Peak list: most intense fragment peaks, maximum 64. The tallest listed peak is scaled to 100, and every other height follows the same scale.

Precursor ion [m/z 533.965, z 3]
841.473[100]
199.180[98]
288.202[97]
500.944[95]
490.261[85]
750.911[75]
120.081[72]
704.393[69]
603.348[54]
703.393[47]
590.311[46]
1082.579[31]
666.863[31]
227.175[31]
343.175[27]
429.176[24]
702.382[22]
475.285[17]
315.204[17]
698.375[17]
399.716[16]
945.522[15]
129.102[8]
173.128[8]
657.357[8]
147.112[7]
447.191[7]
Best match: VPAHLHELLDASGLK (secure)
PTMs: none
Explained intensity: 35%
Bond coverage: 9 of 14
Protein's organism: Pseudomonas putida
Neutral mass: 1598.873 Da
Order not shown by the fragments: H4-L5, E7-L8, A11-L14
Assigned peaks: {"y1": 147.112, "y5": 475.285, "y6": 590.311, "y7": 703.393, "y9": 945.522, "y10": 1082.579, "y12^2": 666.863, "y13^2": 702.382, "y14^2": 750.911, "y14^3": 500.944, "y1-H2O": 129.102}

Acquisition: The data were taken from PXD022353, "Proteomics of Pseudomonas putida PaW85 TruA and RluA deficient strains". This one is from Pseudomonas putida KT2440. Experimental condition: strain: PaW85 (KT2440 isogenic); material: whole cells; genotype: wild type; medium: M9 glucose + casamino acids; time: mid-log phase. Protease for the digest: trypsin. The mass spectrometer used for acquisition was LTQ Orbitrap XL.